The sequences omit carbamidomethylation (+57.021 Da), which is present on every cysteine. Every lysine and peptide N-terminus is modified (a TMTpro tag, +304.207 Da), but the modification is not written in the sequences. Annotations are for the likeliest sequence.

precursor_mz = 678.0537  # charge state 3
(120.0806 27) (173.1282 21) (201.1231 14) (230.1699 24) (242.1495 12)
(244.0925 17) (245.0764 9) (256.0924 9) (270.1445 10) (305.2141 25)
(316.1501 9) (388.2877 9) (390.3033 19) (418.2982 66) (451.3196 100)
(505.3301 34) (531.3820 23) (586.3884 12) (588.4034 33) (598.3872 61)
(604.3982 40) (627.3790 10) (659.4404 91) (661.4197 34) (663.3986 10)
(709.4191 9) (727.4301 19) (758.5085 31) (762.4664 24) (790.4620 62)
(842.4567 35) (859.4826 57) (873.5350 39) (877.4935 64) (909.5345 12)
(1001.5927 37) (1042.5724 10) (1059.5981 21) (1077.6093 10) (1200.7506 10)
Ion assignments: 120.08 -> immonium F, 173.13 -> int(SI-CO), 201.12 -> int(SI), 245.08 -> int(DE), 305.21 -> cleaved tag, 316.15 -> int(SLD), 390.30 -> a1, 418.30 -> b1, 451.32 -> y1, 505.33 -> b2, 586.39 -> b3-H2O, 598.39 -> y2, 604.40 -> b3, 661.42 -> b4, 709.42 -> y3-H2O, 727.43 -> y3, 762.47 -> a5, 790.46 -> b5, 842.46 -> y4, 859.48 -> b6-H2O, 877.49 -> b6, 1042.57 -> y6, 1059.60 -> b8-H2O, 1077.61 -> b8
Leading candidate: LSVGESISLDEFK, probability 99%
Molecular formula: C79[13C]14H152N16[15N]4O29 | Theoretical neutral mass: 2031.1385 Da | Precursor error: +0.4 ppm | Explained intensity: 67% | Bond coverage: 12 of 12 | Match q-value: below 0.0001 | Protein match: Calcium uptake protein 2, mitochondrial (Micu2, Q8CD10) | Location: 304-316 | Residues the ladder does not order: none

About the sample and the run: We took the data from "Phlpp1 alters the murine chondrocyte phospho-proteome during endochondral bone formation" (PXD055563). The origin of the sample is Mus musculus. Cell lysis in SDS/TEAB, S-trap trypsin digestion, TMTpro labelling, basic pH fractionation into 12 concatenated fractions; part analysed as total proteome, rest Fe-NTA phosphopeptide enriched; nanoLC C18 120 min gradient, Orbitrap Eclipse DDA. Recorded for this sample: material: chondrocytes; extract: total protein (unenriched); fraction: 05. Digestion protease: trypsin.